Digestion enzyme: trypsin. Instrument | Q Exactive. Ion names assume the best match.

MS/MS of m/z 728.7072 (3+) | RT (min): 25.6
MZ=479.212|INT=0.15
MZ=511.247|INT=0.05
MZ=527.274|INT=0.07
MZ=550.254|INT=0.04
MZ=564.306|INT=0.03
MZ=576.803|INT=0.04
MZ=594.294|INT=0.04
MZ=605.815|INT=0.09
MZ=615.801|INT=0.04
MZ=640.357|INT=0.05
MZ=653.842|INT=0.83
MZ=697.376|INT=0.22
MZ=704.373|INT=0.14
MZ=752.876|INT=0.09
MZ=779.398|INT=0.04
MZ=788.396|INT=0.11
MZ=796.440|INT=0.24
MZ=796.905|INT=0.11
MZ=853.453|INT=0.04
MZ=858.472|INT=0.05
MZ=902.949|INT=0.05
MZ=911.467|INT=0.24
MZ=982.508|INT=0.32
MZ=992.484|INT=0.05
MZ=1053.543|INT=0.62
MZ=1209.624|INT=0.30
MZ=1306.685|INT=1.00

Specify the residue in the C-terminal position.
Arginine, i.e. R.

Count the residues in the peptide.
The peptide has 21 residues.

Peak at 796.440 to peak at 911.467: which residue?
With a residue mass of 115.027, aspartate (D) matches the gap of 115.027.

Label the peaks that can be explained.
479.212 b4, 511.247 PGVAAD internal, 527.274 y10++, 576.803 y11++, 640.357 y5, 653.842 y13++, 697.376 y6, 704.373 y14++, 752.876 y15-NH3++, 788.396 y16-NH3++, 796.440 y7, 796.905 y16++, 853.453 y17++, 911.467 y8, 982.508 y9, 992.484 y19++, 1053.543 y10, 1209.624 y12, 1306.685 y13

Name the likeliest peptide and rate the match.
SLYDIANTPGVAADVGHINTR [confident]